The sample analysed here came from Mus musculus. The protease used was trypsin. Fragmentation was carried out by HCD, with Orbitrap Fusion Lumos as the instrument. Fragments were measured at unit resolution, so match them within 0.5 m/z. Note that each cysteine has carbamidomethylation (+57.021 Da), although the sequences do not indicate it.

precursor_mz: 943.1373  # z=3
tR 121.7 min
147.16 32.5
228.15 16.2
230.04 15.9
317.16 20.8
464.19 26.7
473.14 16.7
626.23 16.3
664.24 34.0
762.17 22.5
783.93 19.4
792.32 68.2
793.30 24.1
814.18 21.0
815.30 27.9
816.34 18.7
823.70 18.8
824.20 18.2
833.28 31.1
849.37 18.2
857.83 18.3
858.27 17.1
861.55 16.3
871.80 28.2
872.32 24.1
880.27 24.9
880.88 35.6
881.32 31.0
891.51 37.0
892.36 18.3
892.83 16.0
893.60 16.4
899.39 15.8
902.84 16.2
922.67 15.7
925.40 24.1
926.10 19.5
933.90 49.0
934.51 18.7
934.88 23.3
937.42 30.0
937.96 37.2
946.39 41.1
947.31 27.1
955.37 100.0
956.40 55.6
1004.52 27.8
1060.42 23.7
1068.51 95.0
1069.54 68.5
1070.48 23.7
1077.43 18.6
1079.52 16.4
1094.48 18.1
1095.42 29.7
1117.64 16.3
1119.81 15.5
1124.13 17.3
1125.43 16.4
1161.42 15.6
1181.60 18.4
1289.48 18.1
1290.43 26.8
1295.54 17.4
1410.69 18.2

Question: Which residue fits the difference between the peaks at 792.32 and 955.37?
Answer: The gap equals 163.05 and corresponds to tyrosine (Y), which has a residue mass of 163.06.

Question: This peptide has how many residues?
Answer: The peptide is 24 residues long.

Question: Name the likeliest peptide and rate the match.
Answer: LKEEDM(+15.99)ALNTQQDNILYQTVM(+15.99)GLK (0.99)

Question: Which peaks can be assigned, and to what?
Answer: y1+ (147.16) | y3+ (317.16) | y4+ (464.19) | y6+ (664.24) | y7+ (792.32) | y8+ (955.37) | y9+ (1068.51) | y10+ (1181.60) | y11+ (1295.54) | y12+ (1410.69) | b6+ (762.17) | b7+ (833.28) | b8+ (946.39) | b9+ (1060.42) | b10+ (1161.42) | b11+ (1289.48) | b14++ (823.70) | b15++ (880.88) | b19-H2O++ (1124.13) | b15-NH3++ or b15-H2O++ (871.80) | y7+ iso1 (793.30) | b8+ iso1 (947.31) | y8+ iso1 (956.40) | y9+ iso1 (1069.54)

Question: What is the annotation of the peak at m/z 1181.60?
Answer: That peak, m/z 1181.60, is y10+: the last 10 residues (ILYQTVMGLK), charge 1+.